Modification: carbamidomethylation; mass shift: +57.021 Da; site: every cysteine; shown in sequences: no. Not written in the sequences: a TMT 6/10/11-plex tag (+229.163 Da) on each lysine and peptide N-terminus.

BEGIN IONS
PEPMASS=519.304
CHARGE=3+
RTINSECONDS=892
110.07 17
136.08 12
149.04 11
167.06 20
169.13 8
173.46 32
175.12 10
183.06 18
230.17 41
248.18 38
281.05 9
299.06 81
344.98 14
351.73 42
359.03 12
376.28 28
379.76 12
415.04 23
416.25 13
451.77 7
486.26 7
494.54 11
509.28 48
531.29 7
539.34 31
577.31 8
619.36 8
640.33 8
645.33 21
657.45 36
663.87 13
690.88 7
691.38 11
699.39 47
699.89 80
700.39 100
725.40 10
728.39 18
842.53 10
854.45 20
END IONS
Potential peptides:
- KDEADYK [0.99]
Mods: only the fixed ones; Calculated monoisotopic mass: 1554.8862 Da; Matched intensity: 27%; Protein match: Dynein axonemal light chain 4 (DNAL4, O96015); Neutral mass: 1554.890 Da
Fragment matches: 509.28 is b5^2, 351.73 is b2^2, 230.17 is whole tag, 539.34 is y2, 376.28 is y1, 854.45 is y5, 416.25 is b3^2, 136.08 is imm. Y, 725.40 is y4, 451.77 is b4^2

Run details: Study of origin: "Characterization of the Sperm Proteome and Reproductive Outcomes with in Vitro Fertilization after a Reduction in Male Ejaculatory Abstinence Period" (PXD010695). Sample origin: Homo sapiens. Experimental condition: material: sperm from semen; clinical group: normal. Proteolytic enzyme: trypsin. Spectra were recorded on Orbitrap Fusion using HCD fragmentation.